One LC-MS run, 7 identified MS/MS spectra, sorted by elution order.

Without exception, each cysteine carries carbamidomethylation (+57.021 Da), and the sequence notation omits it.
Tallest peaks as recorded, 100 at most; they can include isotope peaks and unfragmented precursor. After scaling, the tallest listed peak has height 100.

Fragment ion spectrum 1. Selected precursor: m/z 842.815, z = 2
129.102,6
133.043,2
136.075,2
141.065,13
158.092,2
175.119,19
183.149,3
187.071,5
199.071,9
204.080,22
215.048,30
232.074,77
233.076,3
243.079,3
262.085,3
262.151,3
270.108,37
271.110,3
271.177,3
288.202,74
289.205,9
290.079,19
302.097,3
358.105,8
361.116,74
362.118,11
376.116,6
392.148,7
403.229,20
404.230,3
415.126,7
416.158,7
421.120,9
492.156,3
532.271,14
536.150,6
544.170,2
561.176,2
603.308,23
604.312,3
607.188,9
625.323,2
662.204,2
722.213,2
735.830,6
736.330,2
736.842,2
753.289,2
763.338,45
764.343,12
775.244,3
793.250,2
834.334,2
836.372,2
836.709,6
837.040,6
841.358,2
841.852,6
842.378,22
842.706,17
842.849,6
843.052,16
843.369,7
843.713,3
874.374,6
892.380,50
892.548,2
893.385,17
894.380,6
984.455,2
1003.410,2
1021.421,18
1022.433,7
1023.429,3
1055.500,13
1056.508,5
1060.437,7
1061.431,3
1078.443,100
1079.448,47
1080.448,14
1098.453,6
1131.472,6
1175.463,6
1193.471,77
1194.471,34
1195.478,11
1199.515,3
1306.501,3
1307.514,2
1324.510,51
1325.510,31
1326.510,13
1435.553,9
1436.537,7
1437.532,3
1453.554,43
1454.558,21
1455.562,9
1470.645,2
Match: ACEMN[Deamidated]GEECAEDLR
Match probability: 0.99
Share of listed intensity explained: 78% | Bonds covered: 12 of 13 | Species: Homo sapiens
Marked peaks: Imm-C(cam) 133.043, y1-NH3+ 158.092, y1+ 175.119, internal GE 187.071, a2+ 204.080, b2+ 232.074, b2+ isotope 233.076, internal CE-CO 262.085, y2-NH3+ 271.177, y2+ 288.202, y2+ isotope 289.205, internal CE 290.079, internal N[Deamidated]GE 302.097, internal EMN[Deamidated]-H2O 358.105, b3+ 361.116, b3+ isotope 362.118, internal EMN[Deamidated] 376.116, y3+ 403.229, y3+ isotope 404.230, internal CEM 421.120, b4+ 492.156, y4+ 532.271, internal CEMN[Deamidated] 536.150, y5+ 603.308, y5+ isotope 604.312, b5+ 607.188, y6+ 763.338, y6+ isotope 764.343, b7+ 793.250, y7-H2O+ 874.374, y7+ 892.380, y7+ isotope 893.385, y8-H2O+ 1003.410, y8+ 1021.421, y8+ isotope 1022.433, y8+ 2nd isotope 1023.429, y9-H2O+ 1060.437, y9-H2O+ isotope 1061.431, y9+ 1078.443, y9+ isotope 1079.448, y9+ 2nd isotope 1080.448, y10-H2O+ 1175.463, y10+ 1193.471, y10+ isotope 1194.471, y10+ 2nd isotope 1195.478, y11-H2O+ 1306.501, y11-H2O+ isotope 1307.514, y11+ 1324.510, y11+ isotope 1325.510, y11+ 2nd isotope 1326.510, y12-H2O+ 1435.553, y12-NH3+ 1436.537, y12-NH3+ isotope 1437.532, y12+ 1453.554, y12+ isotope 1454.558, y12+ 2nd isotope 1455.562

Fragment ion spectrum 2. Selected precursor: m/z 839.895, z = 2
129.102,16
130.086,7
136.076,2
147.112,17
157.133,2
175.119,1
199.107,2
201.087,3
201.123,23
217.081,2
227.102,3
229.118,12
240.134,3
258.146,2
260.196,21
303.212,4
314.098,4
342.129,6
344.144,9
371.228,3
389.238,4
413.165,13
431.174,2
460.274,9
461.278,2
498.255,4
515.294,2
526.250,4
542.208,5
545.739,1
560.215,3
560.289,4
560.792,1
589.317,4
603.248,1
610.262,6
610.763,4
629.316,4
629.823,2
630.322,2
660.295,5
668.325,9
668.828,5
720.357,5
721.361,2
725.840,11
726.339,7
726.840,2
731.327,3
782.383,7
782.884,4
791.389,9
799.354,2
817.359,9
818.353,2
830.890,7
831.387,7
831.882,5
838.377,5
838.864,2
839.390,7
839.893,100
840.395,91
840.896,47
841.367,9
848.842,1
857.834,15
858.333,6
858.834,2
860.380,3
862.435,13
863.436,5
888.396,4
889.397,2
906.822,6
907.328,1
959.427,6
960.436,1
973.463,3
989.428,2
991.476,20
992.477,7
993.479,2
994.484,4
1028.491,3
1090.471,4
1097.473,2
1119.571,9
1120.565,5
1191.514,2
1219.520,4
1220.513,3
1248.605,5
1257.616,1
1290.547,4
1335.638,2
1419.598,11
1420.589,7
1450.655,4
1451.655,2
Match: DIDSEKEAAMEAEIK
Match probability: 0.99
Share of listed intensity explained: 83% | Bonds covered: 14 of 14 | Species: Homo sapiens
Marked peaks: y1-H2O+ 129.102, y1-NH3+ 130.086, y1+ 147.112, internal EA 201.087, a2+ 201.123, internal SE 217.081, b2+ 229.118, internal EK-H2O 240.134, internal EK 258.146, y2+ 260.196, b3+ 344.144, y3-H2O+ 371.228, y3+ 389.238, b4-H2O+ 413.165, b4+ 431.174, y4+ 460.274, y4+ isotope 461.278, b5-H2O+ 542.208, b10++ 545.739, b5+ 560.215, y10++ 560.289, y10++ isotope 560.792, y5+ 589.317, b11++ 610.262, b11++ isotope 610.763, y12++ 668.325, y12++ isotope 668.828, y6+ 720.357, y6+ isotope 721.361, y13++ 725.840, y13++ isotope 726.339, y13++ 2nd isotope 726.840, y14++ 782.383, y14++ isotope 782.884, y7+ 791.389, b7-H2O+ 799.354, b7+ 817.359, prec-H2O++ 830.890, prec-H2O++ isotope 831.387, prec-H2O++ 2nd isotope 831.882, prec++ 839.893, prec++ isotope 840.395, prec++ 2nd isotope 840.896, y8+ 862.435, y8+ isotope 863.436, b8+ 888.396, b8+ isotope 889.397, b9+ 959.427, b9+ isotope 960.436, y9-H2O+ 973.463, y9+ 991.476, y9+ isotope 992.477, y9+ 2nd isotope 993.479, b10+ 1090.471, y10+ 1119.571, a11+ 1191.514, b11+ 1219.520, b11+ isotope 1220.513, y11+ 1248.605, b12+ 1290.547, y12+ 1335.638, b13+ 1419.598, b13+ isotope 1420.589, y13+ 1450.655, y13+ isotope 1451.655

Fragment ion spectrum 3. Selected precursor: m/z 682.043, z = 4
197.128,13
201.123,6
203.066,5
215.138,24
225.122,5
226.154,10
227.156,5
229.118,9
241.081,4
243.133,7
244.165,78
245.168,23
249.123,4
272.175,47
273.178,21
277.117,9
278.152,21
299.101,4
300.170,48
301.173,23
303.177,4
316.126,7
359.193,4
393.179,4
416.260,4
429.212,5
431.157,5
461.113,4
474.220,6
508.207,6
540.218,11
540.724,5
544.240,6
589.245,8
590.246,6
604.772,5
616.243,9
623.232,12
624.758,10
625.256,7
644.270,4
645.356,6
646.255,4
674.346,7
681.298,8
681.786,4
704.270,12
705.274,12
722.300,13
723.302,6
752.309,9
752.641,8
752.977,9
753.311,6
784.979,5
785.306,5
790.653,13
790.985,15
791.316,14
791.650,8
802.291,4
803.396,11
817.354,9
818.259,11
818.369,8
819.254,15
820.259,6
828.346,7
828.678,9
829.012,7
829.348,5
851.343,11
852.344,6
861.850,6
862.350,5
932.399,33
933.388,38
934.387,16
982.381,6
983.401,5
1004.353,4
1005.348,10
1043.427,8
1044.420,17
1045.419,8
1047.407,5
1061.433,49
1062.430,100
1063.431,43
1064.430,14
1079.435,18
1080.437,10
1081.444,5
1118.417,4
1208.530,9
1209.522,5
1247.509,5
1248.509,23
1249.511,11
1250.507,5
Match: ELLDSDSDKPCKEEPMEVDDDMK
Match probability: 0.99
Share of listed intensity explained: 29% | Bonds covered: 12 of 22 | Species: Homo sapiens
Marked peaks: a2+ 215.138, b2-H2O+ 225.122, b2+ 243.133, y2+ 278.152, y3+ 393.179, y4+ 508.207, y9++ 540.218, y9++ isotope 540.724, y5+ 623.232, internal PCKEE 644.270, y6-NH3+ 705.274, y6+ 722.300, y6+ isotope 723.302, y19+++ 752.309, y19+++ isotope 752.641, y19+++ 2nd isotope 752.977, y19+++ 3rd isotope 753.311, y20+++ 790.653, y20+++ isotope 790.985, y20+++ 2nd isotope 791.316, y20+++ 3rd isotope 791.650, y21+++ 828.346, y21+++ isotope 828.678, y21+++ 2nd isotope 829.012, y21+++ 3rd isotope 829.348, y7+ 851.343, y7+ isotope 852.344, y14++ 861.850, y14++ isotope 862.350, y8+ 982.381, y9-H2O+ 1061.433, y9+ 1079.435, y9+ isotope 1080.437, y9+ 2nd isotope 1081.444
Likely co-fragmented peptide: IWEDLDDDDPK, charge 2, m/z 680.80; its peaks: y2+ 244.165, b2+ 300.170, y3+ 359.193, b3+ 429.212, y4+ 474.220, b4+ 544.240, y5+ 589.245, y6+ 704.270, y7+ 817.354, y10+ 1247.509

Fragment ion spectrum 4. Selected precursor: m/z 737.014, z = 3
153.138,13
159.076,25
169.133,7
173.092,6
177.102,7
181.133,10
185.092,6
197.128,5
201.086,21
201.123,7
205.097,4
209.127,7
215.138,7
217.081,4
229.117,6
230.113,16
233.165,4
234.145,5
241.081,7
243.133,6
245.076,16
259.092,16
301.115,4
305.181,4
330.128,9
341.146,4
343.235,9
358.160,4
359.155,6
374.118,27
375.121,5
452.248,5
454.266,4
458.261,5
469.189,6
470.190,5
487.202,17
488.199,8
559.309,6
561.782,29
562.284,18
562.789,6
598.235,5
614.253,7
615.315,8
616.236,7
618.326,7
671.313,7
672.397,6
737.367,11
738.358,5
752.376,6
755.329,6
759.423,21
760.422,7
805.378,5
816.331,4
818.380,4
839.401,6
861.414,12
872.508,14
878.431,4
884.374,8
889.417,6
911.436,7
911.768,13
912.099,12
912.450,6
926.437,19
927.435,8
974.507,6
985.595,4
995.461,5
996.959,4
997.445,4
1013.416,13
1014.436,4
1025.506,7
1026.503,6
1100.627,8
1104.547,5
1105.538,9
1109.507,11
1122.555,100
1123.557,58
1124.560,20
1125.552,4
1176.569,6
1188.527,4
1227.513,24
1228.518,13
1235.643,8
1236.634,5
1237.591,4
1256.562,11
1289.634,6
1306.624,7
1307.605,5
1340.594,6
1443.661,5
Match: SAAEELDEEIPVSSHYFASK
Match probability: 0.99
Share of listed intensity explained: 48% | Bonds covered: 14 of 19 | Species: Homo sapiens
Marked peaks: b2+ 159.076, b3+ 230.113, y2+ 234.145, y3+ 305.181, internal AEE 330.128, b4-H2O+ 341.146, internal ELD 358.160, b4+ 359.155, internal DEE 374.118, internal DEE isotope 375.121, y4+ 452.248, internal EELD 487.202, b5+ 488.199, y10++ 561.782, y10++ isotope 562.284, y10++ 2nd isotope 562.789, y5+ 615.315, y11++ 618.326, internal PVSSHY 671.313, y6+ 752.376, y7+ 839.401, y15++ 861.414, y8+ 926.437, y8+ isotope 927.435, y9+ 1025.506, y9+ isotope 1026.503, y10-H2O+ 1104.547, y10-NH3+ 1105.538, y10+ 1122.555, y10+ isotope 1123.557, y10+ 2nd isotope 1124.560, y11+ 1235.643

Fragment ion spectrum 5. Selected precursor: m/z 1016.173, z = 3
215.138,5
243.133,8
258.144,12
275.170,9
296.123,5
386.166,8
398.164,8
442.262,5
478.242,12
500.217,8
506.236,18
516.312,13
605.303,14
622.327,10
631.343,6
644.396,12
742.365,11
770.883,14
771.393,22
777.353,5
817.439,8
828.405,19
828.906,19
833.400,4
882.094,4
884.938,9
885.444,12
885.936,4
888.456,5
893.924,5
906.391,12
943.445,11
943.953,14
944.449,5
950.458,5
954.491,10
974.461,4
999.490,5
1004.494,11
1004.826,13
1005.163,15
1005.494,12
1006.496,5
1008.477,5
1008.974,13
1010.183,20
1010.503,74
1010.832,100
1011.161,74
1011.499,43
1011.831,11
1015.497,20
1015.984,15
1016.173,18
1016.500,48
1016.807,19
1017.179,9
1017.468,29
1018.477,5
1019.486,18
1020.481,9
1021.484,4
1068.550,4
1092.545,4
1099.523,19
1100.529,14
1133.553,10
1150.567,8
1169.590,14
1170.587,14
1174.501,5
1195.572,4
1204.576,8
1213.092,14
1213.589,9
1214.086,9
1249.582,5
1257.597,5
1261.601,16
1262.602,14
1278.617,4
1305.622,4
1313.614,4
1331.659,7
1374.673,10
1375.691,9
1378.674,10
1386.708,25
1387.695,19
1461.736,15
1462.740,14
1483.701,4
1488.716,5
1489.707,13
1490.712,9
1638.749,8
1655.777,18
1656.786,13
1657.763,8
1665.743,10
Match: QGSLHVGDEILEIN[Deamidated]GTNVTNHSVDQLQK
Match probability: 0.98
Share of listed intensity explained: 63% | Bonds covered: 13 of 27 | Species: Homo sapiens
Marked peaks: internal EI-CO 215.138, internal EI 243.133, y2-NH3+ 258.144, y2+ 275.170, b5-NH3+ 506.236, y4+ 516.312, b6-NH3+ 605.303, b6+ 622.327, y5+ 631.343, y13++ 742.365, y14++ 770.883, b8-NH3+ 777.353, y7+ 817.439, y15++ 828.405, y15++ isotope 828.906, y16++ 884.938, y16++ isotope 885.444, b9-NH3+ 906.391, y8+ 954.491, prec-H2O+++ 1010.183, prec-NH3+++ 1010.503, prec-NH3+++ isotope 1010.832, prec-NH3+++ 2nd isotope 1011.161, prec-NH3+++ 3rd isotope 1011.499, prec+++ 1016.173, prec+++ isotope 1016.500, b10-NH3+ 1019.486, b10-NH3+ isotope 1020.481, b10-NH3+ 2nd isotope 1021.484, y9+ 1068.550, y10+ 1169.590, y10+ isotope 1170.587, y22-NH3++ 1204.576, y22++ 1213.092, y22++ isotope 1213.589, y22++ 2nd isotope 1214.086, b24-NH3++ 1257.597, b12-NH3+ 1261.601, b12-NH3+ isotope 1262.602, b12+ 1278.617, b13-NH3+ 1374.673, y25-H2O++ 1378.674, y25++ 1387.695, b14-H2O+ 1488.716, b14-NH3+ 1489.707, b14-NH3+ isotope 1490.712, y15-NH3+ 1638.749, y15+ 1655.777, y15+ isotope 1656.786

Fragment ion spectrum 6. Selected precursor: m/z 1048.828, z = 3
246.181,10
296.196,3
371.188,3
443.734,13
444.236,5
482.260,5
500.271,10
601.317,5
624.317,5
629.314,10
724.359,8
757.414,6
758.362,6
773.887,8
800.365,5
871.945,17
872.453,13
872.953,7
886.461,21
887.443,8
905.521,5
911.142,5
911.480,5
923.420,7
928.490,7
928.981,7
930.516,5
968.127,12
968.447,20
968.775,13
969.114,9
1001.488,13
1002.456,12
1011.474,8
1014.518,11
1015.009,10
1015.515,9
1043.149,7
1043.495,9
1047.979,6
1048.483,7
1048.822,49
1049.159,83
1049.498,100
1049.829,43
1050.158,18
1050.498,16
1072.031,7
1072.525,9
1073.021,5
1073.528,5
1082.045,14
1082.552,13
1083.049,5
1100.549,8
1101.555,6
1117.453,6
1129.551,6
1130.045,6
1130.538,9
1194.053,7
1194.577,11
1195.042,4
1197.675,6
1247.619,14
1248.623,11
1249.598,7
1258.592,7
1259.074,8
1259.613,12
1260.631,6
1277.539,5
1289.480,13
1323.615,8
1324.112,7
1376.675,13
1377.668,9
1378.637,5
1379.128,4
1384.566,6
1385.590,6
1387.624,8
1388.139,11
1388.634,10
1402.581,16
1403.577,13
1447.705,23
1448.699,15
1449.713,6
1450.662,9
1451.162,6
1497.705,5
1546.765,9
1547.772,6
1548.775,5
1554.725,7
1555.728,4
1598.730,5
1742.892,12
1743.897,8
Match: LEKEEEEDDGDLPVVAEFVDERPEEVK
Match probability: 0.99
Share of listed intensity explained: 68% | Bonds covered: 19 of 26 | Species: Homo sapiens
Marked peaks: y2+ 246.181, internal PVV 296.196, y7++ 443.734, y7++ isotope 444.236, b4-H2O+ 482.260, b4+ 500.271, y5+ 601.317, y10++ 624.317, b5+ 629.314, y12++ 724.359, y6+ 757.414, b6+ 758.362, y13++ 773.887, y15++ 871.945, y15++ isotope 872.453, y15++ 2nd isotope 872.953, y7+ 886.461, y16++ 928.490, y8+ 1001.488, y18++ 1014.518, prec-NH3+++ 1043.149, prec+++ 1048.822, prec+++ isotope 1049.159, prec+++ 2nd isotope 1049.498, prec+++ 3rd isotope 1049.829, y19++ 1072.031, y19++ isotope 1072.525, y19++ 2nd isotope 1073.021, y19++ 3rd isotope 1073.528, y9+ 1100.549, y9+ isotope 1101.555, b9+ 1117.453, y20++ 1129.551, y20++ isotope 1130.045, y20++ 2nd isotope 1130.538, y21++ 1194.053, y10+ 1247.619, y10+ isotope 1248.623, y22-H2O++ 1249.598, y22++ 1258.592, b11+ 1289.480, y11+ 1376.675, y11+ isotope 1377.668, y24-H2O++ 1378.637, y24-H2O++ isotope 1379.128, b12-H2O+ 1384.566, y24++ 1387.624, b12+ 1402.581, b12+ isotope 1403.577, y12+ 1447.705, y12+ isotope 1448.699, y12+ 2nd isotope 1449.713, y13+ 1546.765, y13+ isotope 1547.772, y13+ 2nd isotope 1548.775, y15+ 1742.892, y15+ isotope 1743.897

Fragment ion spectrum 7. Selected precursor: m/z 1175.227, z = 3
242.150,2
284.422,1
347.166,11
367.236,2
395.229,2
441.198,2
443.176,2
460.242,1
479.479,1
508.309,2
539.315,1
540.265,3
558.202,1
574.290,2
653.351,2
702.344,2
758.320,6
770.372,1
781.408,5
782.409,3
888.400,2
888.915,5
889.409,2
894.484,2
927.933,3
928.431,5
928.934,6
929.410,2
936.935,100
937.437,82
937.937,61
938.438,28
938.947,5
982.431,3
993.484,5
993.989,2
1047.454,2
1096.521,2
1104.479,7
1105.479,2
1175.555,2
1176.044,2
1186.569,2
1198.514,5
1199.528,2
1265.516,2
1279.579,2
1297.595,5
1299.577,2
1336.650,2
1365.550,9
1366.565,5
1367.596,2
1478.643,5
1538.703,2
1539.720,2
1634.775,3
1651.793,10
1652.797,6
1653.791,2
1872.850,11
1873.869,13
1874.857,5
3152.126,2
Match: SLDPSEEPVDEVLQIPPSLLTCGGCQQNIGDR
Match probability: 0.90
Share of listed intensity explained: 88% | Bonds covered: 14 of 31 | Species: Homo sapiens
Marked peaks: internal LQ 242.150, y3+ 347.166, internal IPPS 395.229, internal EPVD 441.198, internal PSEE 443.176, y4+ 460.242, internal PPSLL 508.309, internal PVDEV 540.265, y5+ 574.290, y6+ 702.344, b7+ 758.320, y16++ 888.400, y17-H2O++ 927.933, y17-NH3++ 928.431, y17-NH3++ isotope 928.934, y17++ 936.935, y17++ isotope 937.437, y17++ 2nd isotope 937.937, y17++ 3rd isotope 938.438, y18++ 993.484, y18++ isotope 993.989, y9+ 1047.454, y10+ 1104.479, y10+ isotope 1105.479, b11+ 1198.514, b12-H2O+ 1279.579, b12+ 1297.595, y12+ 1365.550, y12+ isotope 1366.565, y13+ 1478.643, b14+ 1538.703, b15-NH3+ 1634.775, b15+ 1651.793, b15+ isotope 1652.797, b15+ 2nd isotope 1653.791, y17+ 1872.850, y17+ isotope 1873.869, y17+ 2nd isotope 1874.857

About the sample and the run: Organism(s): Homo sapiens. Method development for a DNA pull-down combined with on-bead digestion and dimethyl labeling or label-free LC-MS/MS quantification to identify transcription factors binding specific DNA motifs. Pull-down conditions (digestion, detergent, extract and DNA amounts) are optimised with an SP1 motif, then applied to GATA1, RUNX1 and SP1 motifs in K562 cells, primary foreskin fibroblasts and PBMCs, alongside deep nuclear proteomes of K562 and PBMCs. Digest: trypsin. Precursors were fragmented using HCD.